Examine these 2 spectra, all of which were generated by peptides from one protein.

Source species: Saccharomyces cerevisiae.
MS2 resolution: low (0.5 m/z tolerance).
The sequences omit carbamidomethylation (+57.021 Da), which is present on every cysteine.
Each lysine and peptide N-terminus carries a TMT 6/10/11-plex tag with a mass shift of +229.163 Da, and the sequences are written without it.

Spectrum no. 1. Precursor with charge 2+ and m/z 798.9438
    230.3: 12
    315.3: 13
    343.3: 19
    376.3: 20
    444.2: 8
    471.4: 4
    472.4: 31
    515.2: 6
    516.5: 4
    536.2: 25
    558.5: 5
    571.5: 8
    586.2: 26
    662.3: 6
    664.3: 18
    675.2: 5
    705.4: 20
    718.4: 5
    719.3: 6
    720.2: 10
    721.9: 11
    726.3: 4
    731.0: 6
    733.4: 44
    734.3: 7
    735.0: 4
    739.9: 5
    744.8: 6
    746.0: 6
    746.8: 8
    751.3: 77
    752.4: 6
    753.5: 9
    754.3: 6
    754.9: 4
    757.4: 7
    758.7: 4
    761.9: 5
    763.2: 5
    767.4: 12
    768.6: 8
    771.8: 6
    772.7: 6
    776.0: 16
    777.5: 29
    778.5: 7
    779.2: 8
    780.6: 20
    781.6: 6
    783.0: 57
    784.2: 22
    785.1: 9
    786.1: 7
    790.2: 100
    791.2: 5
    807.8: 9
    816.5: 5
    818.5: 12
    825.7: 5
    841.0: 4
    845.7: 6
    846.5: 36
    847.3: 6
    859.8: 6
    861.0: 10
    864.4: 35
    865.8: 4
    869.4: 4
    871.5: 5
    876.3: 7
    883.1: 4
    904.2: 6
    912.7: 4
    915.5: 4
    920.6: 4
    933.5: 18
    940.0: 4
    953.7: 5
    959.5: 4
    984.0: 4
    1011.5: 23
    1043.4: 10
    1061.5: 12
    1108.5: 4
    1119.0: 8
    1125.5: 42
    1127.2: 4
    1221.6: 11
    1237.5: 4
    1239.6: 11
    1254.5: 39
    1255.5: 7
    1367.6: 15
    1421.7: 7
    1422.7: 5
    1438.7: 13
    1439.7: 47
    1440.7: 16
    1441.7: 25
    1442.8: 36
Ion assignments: 536.2 is y2 +CK; 664.3 is y3 +Q; 751.3 is y4 +S; 864.4 is y5 +I; 1011.5 is y6 +F; 1125.5 is y7 +N; 1254.5 is y8 +E; 343.3 is b1 +I; 472.4 is b2 +E; 586.2 is b3 +N; 733.4 is b4 +F; 846.5 is b5 +I; 933.5 is b6 +S; 1061.5 is b7 +Q; 1221.6 is b8 +C; 1108.5 is y7-NH3; 1237.5 is y8-NH3; 915.5 is b6-H2O; 1043.4 is b7-H2O; 315.3 is a1; 444.2 is a2; 705.4 is a4; 376.3 is y1 or y4++; 790.2 is parent-H2O++; 752.4 is y4 isotope; 1255.5 is y8 isotope
Match: IENFISQCK
Confidence: 99%

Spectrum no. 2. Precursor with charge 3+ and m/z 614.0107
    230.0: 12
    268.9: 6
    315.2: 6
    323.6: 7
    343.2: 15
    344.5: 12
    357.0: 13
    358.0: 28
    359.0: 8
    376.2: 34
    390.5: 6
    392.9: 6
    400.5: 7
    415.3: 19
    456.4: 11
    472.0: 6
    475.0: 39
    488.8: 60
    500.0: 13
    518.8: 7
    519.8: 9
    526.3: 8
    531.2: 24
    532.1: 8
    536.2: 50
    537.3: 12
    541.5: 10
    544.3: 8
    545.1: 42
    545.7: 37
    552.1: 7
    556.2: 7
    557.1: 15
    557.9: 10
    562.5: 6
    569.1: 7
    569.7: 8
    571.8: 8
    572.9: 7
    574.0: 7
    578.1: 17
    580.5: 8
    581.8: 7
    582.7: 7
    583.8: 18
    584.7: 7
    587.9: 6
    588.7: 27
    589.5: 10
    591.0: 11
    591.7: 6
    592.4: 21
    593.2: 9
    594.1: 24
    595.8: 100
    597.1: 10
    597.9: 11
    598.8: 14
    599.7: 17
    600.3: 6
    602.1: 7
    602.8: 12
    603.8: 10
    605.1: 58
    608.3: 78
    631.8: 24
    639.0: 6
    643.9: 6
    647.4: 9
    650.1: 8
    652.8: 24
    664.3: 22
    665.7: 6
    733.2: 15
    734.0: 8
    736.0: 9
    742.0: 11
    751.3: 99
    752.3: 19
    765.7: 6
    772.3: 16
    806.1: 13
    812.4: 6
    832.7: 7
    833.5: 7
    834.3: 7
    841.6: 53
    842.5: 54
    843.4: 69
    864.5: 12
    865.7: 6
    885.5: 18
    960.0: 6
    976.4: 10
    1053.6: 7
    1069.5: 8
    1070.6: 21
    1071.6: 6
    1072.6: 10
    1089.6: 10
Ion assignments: 376.2 is y1 +K; 536.2 is y2 +C; 664.3 is y3 +Q; 751.3 is y4 +S; 864.5 is y5 +I; 415.3 is b5++; 976.4 is b6 +F; 488.8 is b6++; 1089.6 is b7 +I; 545.1 is b7++; 588.7 is b8++ +S; 652.8 is b9++ +Q; 608.3 is parent-H2O+++; 537.3 is y2 isotope; 752.3 is y4 isotope; 865.7 is y5 isotope
Match: SRIENFISQCK
Confidence: 99%

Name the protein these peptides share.
ER-localized J domain-containing protein 5 (ERJ5, P43613).

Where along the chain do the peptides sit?
SRIENFISQCK (159-169), IENFISQCK (161-169).

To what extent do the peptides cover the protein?
11 of 295 residues (4%).